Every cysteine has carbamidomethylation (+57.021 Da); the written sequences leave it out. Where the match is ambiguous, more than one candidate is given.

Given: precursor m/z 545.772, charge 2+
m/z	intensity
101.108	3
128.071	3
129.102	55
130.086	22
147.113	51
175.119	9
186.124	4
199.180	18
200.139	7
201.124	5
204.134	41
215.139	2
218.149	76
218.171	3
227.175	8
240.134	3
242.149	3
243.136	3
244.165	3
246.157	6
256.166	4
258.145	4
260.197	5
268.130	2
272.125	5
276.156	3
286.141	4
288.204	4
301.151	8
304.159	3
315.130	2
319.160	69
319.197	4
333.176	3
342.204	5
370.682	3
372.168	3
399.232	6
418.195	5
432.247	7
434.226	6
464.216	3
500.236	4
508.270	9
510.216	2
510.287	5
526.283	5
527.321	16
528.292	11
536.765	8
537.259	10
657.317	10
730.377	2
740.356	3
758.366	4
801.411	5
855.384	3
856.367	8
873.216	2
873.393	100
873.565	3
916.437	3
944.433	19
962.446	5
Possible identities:
- RLEEETDAK [confident]
Calculated mass: 1089.5302 Da; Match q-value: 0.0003; Order not shown by the fragments: R1-E3
Peak identities: 873.39: b7 | 218.15: y2 | 129.10: y1-H2O | 147.11: y1 | 130.09: y1-NH3 | 944.43: b8 | 537.26: p-NH3++ | 657.32: b5 | 856.37: b7-NH3 | 536.77: p-H2O++ | 200.14: y2-H2O | 399.23: b3 | 434.23: y4 | 201.12: y2-NH3 | 758.37: b6 | 740.36: b6-H2O | 916.44: a8 | 333.18: y3 | 243.14: int. LE | 101.11: imm. K | 855.38: b7-H2O | 370.68: b6-H2O++ | 215.14: int. LE-CO

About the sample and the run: Taxon: Marchantia polymorpha. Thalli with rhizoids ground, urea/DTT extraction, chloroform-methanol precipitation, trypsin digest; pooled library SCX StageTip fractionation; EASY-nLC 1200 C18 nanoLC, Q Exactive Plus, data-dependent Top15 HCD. Sample details: run type: fraction series; material: thallus with rhizoids; pooled conditions: Tak-1, Tak-2, Mpfer-1, Mpmri-1; extract: strong cation exchange fractionation; fraction: SCX fraction 5. Enzyme: trypsin. For these measurements the instrument was Q Exactive Plus and fragmentation was done by HCD.